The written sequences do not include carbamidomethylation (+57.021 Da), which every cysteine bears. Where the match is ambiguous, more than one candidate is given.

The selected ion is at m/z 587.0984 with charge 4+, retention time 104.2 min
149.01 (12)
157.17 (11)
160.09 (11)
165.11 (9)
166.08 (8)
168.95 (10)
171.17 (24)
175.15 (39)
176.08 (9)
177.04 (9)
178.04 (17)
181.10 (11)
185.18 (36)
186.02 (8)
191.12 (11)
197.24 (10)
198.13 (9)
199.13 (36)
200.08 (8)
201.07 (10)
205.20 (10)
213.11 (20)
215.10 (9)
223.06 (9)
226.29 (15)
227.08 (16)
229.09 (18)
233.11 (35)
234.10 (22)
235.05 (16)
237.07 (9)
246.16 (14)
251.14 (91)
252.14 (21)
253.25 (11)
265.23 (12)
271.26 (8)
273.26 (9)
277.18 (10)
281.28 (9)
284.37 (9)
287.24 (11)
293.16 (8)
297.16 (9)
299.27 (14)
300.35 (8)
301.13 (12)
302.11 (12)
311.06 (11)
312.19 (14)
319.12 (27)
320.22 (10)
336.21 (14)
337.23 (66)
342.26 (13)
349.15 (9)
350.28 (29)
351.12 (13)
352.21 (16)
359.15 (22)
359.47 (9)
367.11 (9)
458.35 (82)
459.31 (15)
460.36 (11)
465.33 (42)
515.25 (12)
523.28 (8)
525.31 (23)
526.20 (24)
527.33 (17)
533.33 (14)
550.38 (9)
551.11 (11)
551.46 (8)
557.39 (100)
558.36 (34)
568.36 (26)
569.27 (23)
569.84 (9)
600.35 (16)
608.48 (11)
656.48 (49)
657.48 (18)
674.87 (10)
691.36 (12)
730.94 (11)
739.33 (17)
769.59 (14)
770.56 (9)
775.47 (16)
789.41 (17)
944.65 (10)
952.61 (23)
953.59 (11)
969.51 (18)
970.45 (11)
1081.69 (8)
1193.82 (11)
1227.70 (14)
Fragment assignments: 175.15 -> y1 +R, 246.16 -> y2 +A, 458.35 -> y4 +VL, 557.39 -> y5 +V, 656.48 -> y6 +V, 769.59 -> y7 +L, 251.14 -> b2 +LH, 350.28 -> b3 +V, 465.33 -> b4 +D, 233.11 -> b4++, 691.36 -> b6 +PE, 944.65 -> b17++, 157.17 -> y1-H2O, 342.26 -> y3-NH3, 459.31 -> y4 13C, 558.36 -> y5 13C, 657.48 -> y6 13C, 770.56 -> y7 13C
Rank 1: LHVDPENFKLLGNVLVVVLAR
Match confidence: 99%
Other candidates: none found
Modified residues: none | Elemental formula: C109H181N29O28 | Calculated mass: 2344.3631 Da | Precursor mass error: +0.6 ppm | Matched intensity: 35% | Precursor neutral mass: 2344.364 Da | Stretches of unproven order: L1-H2, P5-E6, N7-V14, V18-L19

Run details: The enzyme used for digestion was trypsin. Frag. method: HCD. Fragment m/z values are accurate only to about 0.5.